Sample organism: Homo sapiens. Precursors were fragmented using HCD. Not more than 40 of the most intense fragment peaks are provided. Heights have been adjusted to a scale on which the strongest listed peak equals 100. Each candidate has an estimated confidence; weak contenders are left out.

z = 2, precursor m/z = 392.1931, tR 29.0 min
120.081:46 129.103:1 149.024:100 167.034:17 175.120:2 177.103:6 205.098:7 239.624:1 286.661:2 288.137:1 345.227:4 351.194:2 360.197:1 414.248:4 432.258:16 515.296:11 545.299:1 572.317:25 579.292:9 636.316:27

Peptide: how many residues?
The peptide has 7 residues.

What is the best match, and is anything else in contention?
FGM[Oxidation]SGLR
Estimated probability: 0.90
Alternative assignments: n/a

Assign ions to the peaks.
imm. F: 120.081
y1: 175.120
a2: 177.103
b2: 205.098
b3-CH4SO: 288.137
y3: 345.227
precursor-CH4SO^2: 360.197
y4-H2O: 414.248
y4: 432.258
y5-CH4SO: 515.296
y6-CH4SO: 572.317
y5: 579.292
y6: 636.316

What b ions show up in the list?
b2.

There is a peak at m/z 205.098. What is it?
Identity of m/z 205.098: b2 - the first 2 residues (FG), charge 1+.